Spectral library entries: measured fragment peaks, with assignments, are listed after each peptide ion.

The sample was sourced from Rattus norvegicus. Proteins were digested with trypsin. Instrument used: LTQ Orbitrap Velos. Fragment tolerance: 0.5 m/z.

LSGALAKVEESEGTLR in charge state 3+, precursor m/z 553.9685
173.17	33	a(2)
201.11	88	b(2)
288.24	29	?
301.18	38	?
329.30	66	b(4)
389.16	35	?
414.35	31	?
426.37	31	?
435.09	35	?
441.36	32	?
442.34	96	b(5)
443.47	31	b(5) isotope
446.34	282	y(4)
447.33	52	y(4) isotope
476.47	49	?
478.77	38	?
486.47	32	?
491.49	36	?
499.87	54	b(10)++
510.87	45	?
513.50	46	b(6)
519.65	36	?
527.66	29	?
531.61	40	?
535.39	56	?
536.34	117	?
540.47	39	?
541.97	158	?
543.45	57	b(11)++
544.61	79	?
545.47	39	?
574.47	54	y(10)++
575.36	66	y(5)
596.03	33	?
598.82	57	?
600.89	56	?
605.21	30	?
608.01	152	b(12)++
609.95	227	y(11)++
651.70	60	?
657.37	30	?
661.17	31	?
662.39	85	y(6)
666.56	239	y(12)++
669.19	28	?
670.18	45	?
672.33	34	?
681.33	32	?
701.75	89	y(13)++
702.54	46	?
713.90	29	?
715.60	35	?
717.17	136	?
721.72	121	?
730.60	999	y(14)++
731.44	45	?
765.13	66	?
770.15	61	?
773.86	243	y(15)++
774.49	118	?
779.06	191	?
791.57	45	?
869.52	30	b(9)
885.50	42	?
Match probability: 99%

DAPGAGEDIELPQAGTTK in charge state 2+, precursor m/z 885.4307
298.21	19	?
388.20	23	y(4)-H2O
406.24	24	y(4)
412.19	32	b(5)
471.12	104	?
477.28	14	y(5)
489.22	52	?
498.24	17	?
509.22	13	?
527.21	22	?
584.25	105	?
597.33	44	?
649.01	47	?
684.34	18	?
702.37	363	y(7)
703.34	48	y(7) isotope
712.41	18	?
713.34	16	?
769.12	24	?
770.11	28	?
783.64	35	?
792.54	999	y(16)++
793.54	15	?
805.75	14	?
810.65	15	?
815.42	124	y(8)
816.48	30	y(8) isotope
819.49	56	?
820.47	13	?
823.44	53	?
826.42	69	b(9)
827.66	42	?
841.48	20	?
853.04	18	?
863.60	13	?
866.58	29	?
867.46	93	?
868.39	27	?
874.60	13	?
875.79	33	?
876.59	18	?
909.67	75	?
937.42	23	b(10)-H2O
944.57	118	y(9)
945.63	29	y(9) isotope
955.38	73	b(10)
979.50	18	?
982.66	32	?
1050.50	41	b(11)-H2O
1057.72	45	y(10)
1058.65	18	y(10) isotope
1068.52	232	b(11)
1069.49	60	b(11) isotope
1092.28	23	?
1172.62	69	y(11)
1173.65	42	y(11) isotope
1254.35	15	?
1270.72	16	?
1293.65	16	b(13)
1301.62	21	y(12)
1358.60	69	y(13)
1359.70	31	y(13) isotope
1364.56	30	b(14)
1522.46	15	?
Match probability: 99%